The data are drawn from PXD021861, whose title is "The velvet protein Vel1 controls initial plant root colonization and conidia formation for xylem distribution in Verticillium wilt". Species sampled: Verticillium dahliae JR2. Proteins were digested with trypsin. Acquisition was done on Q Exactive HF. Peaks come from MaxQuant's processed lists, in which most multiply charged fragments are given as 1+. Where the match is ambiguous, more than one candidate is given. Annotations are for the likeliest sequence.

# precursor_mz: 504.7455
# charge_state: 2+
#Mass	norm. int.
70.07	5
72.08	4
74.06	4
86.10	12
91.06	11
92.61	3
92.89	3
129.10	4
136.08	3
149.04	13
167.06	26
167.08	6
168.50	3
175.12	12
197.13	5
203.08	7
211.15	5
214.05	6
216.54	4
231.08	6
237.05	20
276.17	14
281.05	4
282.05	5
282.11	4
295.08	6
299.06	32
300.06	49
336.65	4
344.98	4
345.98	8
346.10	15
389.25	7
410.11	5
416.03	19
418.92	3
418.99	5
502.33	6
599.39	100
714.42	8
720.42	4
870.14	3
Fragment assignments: 70.07: immonium P, 74.06: immonium T, 86.10: immonium L/I, 175.12: y1, 231.08: b2-CH4SO, 276.17: y2, 295.08: b2, 346.10: b3-CH4SO, 389.25: y3, 410.11: b3, 502.33: y4, 599.39: y5, 714.42: y6
Rank 1: M[Oxidation]M[Oxidation]DPLITR
Posterior probability: 99%
Modifications: oxidation on M1 and oxidation on M2
Chemical formula: C41H73N11O14S2
Bond coverage: 6 of 7
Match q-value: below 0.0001
Precursor neutral mass: 1007.476 Da
Residues the ladder does not order: none